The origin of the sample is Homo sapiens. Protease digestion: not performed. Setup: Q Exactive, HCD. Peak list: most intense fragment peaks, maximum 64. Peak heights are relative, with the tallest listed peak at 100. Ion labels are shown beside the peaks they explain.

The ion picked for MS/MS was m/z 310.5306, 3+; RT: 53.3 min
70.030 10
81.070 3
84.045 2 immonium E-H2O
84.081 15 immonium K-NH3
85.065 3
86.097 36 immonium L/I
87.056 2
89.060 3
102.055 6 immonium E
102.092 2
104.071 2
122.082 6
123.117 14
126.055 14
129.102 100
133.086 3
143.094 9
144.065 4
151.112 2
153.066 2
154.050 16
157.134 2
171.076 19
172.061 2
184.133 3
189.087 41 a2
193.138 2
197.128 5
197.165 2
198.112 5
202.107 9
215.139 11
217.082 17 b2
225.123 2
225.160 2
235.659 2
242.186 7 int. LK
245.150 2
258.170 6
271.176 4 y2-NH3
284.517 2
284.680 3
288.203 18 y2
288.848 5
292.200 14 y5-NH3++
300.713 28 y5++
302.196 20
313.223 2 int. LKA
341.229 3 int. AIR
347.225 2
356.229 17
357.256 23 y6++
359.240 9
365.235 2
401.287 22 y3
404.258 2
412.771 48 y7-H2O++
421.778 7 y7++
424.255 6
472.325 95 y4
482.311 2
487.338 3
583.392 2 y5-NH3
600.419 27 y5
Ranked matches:
* SELKAIRL, 99%
Precursor mass error: -0.6 ppm
Share of listed intensity explained: 55%
Backbone bonds with an ion: 6 of 7
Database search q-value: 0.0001
Protein's organism: Homo sapiens